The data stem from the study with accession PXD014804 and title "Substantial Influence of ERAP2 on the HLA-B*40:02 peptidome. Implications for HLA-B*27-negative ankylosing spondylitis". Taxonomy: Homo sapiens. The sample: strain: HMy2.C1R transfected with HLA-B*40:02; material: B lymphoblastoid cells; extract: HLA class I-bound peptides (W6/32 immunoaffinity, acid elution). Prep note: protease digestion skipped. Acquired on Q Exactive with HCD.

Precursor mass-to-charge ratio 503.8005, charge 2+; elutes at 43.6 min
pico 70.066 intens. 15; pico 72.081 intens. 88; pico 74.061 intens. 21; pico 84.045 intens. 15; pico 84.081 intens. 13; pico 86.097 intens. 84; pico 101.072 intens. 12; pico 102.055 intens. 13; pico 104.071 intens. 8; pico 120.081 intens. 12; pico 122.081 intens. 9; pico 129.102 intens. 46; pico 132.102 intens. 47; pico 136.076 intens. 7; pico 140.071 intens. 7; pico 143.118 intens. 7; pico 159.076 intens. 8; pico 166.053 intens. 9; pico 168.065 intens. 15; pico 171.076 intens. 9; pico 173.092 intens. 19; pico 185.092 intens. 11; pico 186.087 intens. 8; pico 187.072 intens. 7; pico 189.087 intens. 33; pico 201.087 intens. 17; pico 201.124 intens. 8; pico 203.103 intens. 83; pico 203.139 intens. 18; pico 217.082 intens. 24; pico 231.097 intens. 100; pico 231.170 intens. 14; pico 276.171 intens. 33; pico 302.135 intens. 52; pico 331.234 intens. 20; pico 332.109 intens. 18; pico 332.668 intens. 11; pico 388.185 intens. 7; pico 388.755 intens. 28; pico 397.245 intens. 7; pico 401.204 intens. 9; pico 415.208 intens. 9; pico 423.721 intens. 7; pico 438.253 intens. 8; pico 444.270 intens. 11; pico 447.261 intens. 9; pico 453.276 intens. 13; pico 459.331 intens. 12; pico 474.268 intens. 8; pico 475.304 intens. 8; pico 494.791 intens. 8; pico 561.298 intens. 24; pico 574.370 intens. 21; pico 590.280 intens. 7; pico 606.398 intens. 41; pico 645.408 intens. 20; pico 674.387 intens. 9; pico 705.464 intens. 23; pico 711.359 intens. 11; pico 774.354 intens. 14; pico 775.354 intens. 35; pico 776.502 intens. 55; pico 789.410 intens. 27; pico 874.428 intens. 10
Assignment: TEAVFKKAL (secure)
Protein: U3 small nucleolar RNA-associated protein 6 homolog (UTP6, Q9NYH9) | Measured neutral mass: 1005.586 Da
Interpreted peaks:
imm. V: 72.081
a1: 74.061
imm. E-H2O: 84.045
imm. K-NH3: 84.081
imm. L/I: 86.097
imm. E: 102.055
imm. F: 120.081
y1: 132.102
internal-EA-CO: 173.092
internal-EA: 201.087
a2: 203.103
y2: 203.139
b2: 231.097
internal-FK: 276.171
b3: 302.135
y3: 331.234
y7 2+: 388.755
b4: 401.204
b8 2+: 438.253
y8-H2O 2+: 444.270
y8 2+: 453.276
y4: 459.331
internal-FKKA: 475.304
parent-H2O 2+: 494.791
y5: 606.398
y6: 705.464
y7: 776.502